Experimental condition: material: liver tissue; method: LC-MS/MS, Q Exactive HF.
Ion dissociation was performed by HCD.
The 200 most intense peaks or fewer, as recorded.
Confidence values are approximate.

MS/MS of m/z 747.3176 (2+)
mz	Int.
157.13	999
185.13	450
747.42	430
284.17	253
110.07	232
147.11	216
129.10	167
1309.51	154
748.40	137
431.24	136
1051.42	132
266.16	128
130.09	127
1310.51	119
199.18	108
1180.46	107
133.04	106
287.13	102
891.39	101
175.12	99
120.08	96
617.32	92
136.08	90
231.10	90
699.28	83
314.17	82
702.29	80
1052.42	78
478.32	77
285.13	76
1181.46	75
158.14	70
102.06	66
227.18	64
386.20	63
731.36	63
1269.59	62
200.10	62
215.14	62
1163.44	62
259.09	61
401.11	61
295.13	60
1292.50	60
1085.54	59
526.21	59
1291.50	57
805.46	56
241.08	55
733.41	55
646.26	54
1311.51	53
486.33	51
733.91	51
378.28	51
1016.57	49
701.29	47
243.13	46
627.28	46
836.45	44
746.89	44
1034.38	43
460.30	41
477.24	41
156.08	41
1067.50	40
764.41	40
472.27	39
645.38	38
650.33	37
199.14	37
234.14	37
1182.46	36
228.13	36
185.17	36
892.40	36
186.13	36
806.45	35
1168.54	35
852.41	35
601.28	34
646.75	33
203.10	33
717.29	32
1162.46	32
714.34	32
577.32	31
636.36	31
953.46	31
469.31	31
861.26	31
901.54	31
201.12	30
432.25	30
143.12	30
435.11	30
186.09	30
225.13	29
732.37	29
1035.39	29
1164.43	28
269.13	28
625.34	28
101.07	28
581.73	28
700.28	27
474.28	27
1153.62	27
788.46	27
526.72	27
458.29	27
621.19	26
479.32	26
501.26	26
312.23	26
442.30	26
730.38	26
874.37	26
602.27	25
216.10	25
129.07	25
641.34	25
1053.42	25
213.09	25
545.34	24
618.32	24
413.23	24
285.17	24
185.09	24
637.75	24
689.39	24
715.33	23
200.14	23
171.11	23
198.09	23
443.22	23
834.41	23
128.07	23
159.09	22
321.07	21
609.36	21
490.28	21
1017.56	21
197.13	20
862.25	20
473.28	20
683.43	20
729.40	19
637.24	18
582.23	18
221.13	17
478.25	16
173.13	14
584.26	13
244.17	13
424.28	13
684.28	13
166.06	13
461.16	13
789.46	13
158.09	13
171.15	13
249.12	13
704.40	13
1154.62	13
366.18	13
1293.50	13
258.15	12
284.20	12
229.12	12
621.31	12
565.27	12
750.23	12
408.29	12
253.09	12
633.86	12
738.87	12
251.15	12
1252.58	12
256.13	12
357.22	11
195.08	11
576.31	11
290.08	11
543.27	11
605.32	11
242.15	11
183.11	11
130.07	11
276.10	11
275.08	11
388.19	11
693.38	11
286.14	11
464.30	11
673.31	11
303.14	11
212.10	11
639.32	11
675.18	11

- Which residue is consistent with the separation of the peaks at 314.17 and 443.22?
  Difference 129.05, in line with glutamate (E) (residue mass 129.04).

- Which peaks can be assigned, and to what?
  157.13: a2 | 185.13: b2 | 284.17: y2 | 110.07: imm(H) | 147.11: y1 | 129.10: y1-H2O | 1309.51: y9 | 431.24: y3 | 1051.42: y7 | 266.16: y2-H2O | 130.09: y1-NH3 | 1310.51: y9 13C | 1180.46: y8 | 133.04: imm(C(cam)) | 891.39: y6 | 120.08: imm(F) | 617.32: y4 | 231.10: internal EE-CO | 314.17: b3 | 285.13: internal FH | 1181.46: y8 13C | 158.14: a2 13C | 102.06: imm(E) | 731.36: y5 | 215.14: internal IE-CO | 1163.44: y8-NH3 | 259.09: internal EE | 1292.50: y9-H2O 13C | 526.21: y7++ | 1291.50: y9-H2O | 241.08: internal EE-H2O | 646.26: y9-H2O++ | 1311.51: y9 13C2 | 243.13: internal IE | 1182.46: y8 13C2 | 892.40: y6 13C | 186.13: b2 13C | 646.75: y9-H2O++ 13C | 1162.46: y8-H2O | 714.34: y5-NH3 | 432.25: y3 13C | 435.11: internal C[+57.0215]C[+57.0215]N | 732.37: y5 13C | 1164.43: y8-NH3 13C | 581.73: y8-H2O++ | 526.72: y7++ 13C | 621.19: internal C[+57.0215]C[+57.0215]NW | 413.23: y3-H2O | 285.17: y2 13C | 443.22: b4 | 159.09: imm(W) | 321.07: internal C[+57.0215]C[+57.0215] | 461.16: internal C[+57.0215]NW | 1293.50: y9-H2O 13C2 | 290.08: internal EC[+57.0215] | 275.08: internal C[+57.0215]N | 286.14: internal FH 13C

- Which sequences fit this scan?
  AIEEC[+57.0215]C[+57.0215]NWFHK (99%)